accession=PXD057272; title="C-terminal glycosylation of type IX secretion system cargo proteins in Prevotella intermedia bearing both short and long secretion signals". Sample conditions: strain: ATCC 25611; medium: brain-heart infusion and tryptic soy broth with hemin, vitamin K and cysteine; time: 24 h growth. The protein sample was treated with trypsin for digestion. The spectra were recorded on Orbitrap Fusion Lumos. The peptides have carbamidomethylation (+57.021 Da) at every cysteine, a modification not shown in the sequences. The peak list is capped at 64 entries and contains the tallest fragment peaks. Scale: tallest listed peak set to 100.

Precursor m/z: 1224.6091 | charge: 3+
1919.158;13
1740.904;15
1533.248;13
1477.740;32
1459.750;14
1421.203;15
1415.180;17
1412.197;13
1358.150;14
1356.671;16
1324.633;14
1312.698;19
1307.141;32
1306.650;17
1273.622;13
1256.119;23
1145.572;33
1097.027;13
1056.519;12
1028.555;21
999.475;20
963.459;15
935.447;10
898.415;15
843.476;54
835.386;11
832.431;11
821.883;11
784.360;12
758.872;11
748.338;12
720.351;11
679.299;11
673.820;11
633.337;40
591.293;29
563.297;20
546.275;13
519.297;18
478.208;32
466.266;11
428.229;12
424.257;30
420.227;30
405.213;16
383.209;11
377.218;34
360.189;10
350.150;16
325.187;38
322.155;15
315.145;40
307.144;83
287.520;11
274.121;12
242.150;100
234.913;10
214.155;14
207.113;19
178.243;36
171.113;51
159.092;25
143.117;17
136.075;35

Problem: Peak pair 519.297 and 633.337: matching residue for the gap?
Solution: A difference of 114.040 is observed; it matches asparagine (N), residue mass 114.043.

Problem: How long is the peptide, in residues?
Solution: Number of residues: 34.

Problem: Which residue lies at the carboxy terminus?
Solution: Lysine [K].

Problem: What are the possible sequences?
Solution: GLAYWQIEVTGPNHDLHSGHFGGAVANPINVLCK
Conf.: confident
Lower-ranked matches: nothing close

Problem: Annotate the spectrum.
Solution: 136.075: Y immonium, 143.117: a2, 159.092: W immonium, 171.113: b2, 214.155: a3, 242.150: b3, 274.121: LC internal, 307.144: y2, 315.145: WQ internal, 322.155: YW-28 internal, 325.187: NPI internal, 350.150: YW internal, 377.218: a4, 405.213: b4, 420.227: y3, 424.257: PINV internal, 428.229: WQI internal, 478.208: YWQ internal, 519.297: y4, 563.297: a5, 591.293: b5, 633.337: y5, 832.431: b7, 843.476: y7, 1028.555: y9, 1256.119: y24^2, 1306.650: y25^2, 1307.141: y25^2 iso1, 1312.698: y13, 1358.150: b26^2, 1412.197: y27-17^2, 1415.180: b27^2

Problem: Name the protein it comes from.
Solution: Peptidase M20 (CTI16_11100, A0A0T7APY7), residues 195 to 228; number of other genes with the same peptide: 6.

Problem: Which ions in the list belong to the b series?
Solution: b2, b3, b4, b5, b7, b26 and b27.